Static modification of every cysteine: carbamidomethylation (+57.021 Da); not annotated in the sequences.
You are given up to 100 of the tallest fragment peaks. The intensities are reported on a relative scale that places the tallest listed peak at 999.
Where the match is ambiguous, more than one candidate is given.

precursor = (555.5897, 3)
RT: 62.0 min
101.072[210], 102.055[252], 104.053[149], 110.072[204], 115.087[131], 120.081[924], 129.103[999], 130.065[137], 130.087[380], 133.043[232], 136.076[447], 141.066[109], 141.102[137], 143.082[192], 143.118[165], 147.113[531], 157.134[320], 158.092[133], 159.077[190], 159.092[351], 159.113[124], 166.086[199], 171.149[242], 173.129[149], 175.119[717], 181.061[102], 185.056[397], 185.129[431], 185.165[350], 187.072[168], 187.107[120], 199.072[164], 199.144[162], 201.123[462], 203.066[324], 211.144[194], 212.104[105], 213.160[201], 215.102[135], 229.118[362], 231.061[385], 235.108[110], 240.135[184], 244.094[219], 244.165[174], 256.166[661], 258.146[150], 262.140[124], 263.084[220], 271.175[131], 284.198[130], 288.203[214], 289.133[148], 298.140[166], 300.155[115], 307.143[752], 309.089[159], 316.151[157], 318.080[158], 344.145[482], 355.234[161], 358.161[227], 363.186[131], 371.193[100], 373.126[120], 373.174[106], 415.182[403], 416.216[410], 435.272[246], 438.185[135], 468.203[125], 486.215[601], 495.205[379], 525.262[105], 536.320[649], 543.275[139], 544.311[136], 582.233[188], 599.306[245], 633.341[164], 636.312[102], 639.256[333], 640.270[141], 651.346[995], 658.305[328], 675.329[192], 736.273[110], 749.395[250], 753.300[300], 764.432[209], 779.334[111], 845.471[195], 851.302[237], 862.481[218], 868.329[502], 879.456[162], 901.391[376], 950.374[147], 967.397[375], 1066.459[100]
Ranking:
- DDIAALVVDNGSGMCK (prob. 99%)
PTMs: only the fixed ones
Theoretical neutral mass: 1663.7546 Da
Error: -4.4 ppm
Explained intensity: 37%
Cleavages seen: 14 of 15
From protein: Actin, cytoplasmic 1 (ACTB, P60709)
Protein positions: 3-18
Measured neutral mass: 1663.747 Da
Order not shown by the fragments: none
Peak assignments: [(147.113, "y1+"), (307.143, "y2+"), (438.185, "y3+"), (495.205, "y4+"), (582.233, "y5+"), (639.256, "y6+"), (753.300, "y7+"), (868.329, "y8+"), (967.397, "y9+"), (1066.459, "y10+"), (231.061, "b2+"), (344.145, "b3+"), (415.182, "b4+"), (486.215, "b5+"), (599.306, "b6+"), (129.103, "y1-H2O+"), (130.087, "y1-NH3+"), (289.133, "y2-H2O+"), (736.273, "y7-NH3+"), (851.302, "y8-NH3+"), (950.374, "y9-NH3+"), (203.066, "a2+"), (316.151, "a3+"), (256.166, "int IAA"), (284.198, "int ALV"), (300.155, "int DIA"), (355.234, "int AALV"), (371.193, "int DIAA"), (104.053, "M immonium"), (133.043, "C(cam) immonium")]
Further peaks fit a co-eluting peptide: KEDLGDQDLDTFLR, charge 3, m/z 555.61; its peaks: y1+ 175.119, b2+ 258.146, y2+ 288.203, b3+ 373.174, y3+ 435.272, y4+ 536.320, b5+ 543.275, y5+ 651.346, b6+ 658.305, y6+ 764.432, y7+ 879.456, b8+ 901.391

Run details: The sample was sourced from Homo sapiens. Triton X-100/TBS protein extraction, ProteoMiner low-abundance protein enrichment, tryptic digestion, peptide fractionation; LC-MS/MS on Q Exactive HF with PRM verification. Fragmentation: HCD.